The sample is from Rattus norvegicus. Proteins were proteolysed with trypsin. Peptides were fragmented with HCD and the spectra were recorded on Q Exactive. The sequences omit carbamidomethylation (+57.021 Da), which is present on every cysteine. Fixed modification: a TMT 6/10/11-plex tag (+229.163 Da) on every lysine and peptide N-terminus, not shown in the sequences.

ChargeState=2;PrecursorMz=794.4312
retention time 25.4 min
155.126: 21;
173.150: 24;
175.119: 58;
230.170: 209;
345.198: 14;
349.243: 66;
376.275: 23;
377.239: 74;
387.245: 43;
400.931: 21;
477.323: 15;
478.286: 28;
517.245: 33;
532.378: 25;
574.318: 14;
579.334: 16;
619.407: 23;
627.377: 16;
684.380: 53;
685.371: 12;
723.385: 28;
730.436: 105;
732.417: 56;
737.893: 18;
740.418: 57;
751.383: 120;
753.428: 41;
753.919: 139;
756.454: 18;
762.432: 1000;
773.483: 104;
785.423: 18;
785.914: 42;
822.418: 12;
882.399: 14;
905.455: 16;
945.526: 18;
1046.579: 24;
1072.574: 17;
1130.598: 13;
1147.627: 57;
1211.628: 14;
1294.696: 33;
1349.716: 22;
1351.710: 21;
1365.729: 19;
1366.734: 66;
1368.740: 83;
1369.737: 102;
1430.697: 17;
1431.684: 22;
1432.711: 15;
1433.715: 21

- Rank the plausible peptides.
  FTTGDAM(+15.99)SKR, probability 99%

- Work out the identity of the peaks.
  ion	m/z
y(1)	175.119
intact tag	230.170
a(1)	349.243
b(1)	377.239
b(2)	478.286
y(2)	532.378
b(3)	579.334
y(3)	619.407
a(5)	723.385
b(5)	751.383
precursor-CH4SO^2	762.432
y(5)-CH4SO	773.483
precursor-H2O^2	785.423
precursor-NH3^2	785.914
b(6)	822.418
b(7)-CH4SO	905.455
y(7)-CH4SO	945.526
y(8)-CH4SO	1046.579
y(9)-CH4SO	1147.627
y(9)	1211.628

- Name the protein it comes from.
  Coactosin-like protein (Cotl1, B0BNA5), residues 64 to 73.

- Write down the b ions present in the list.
  b1, b2, b3, b5 and b6.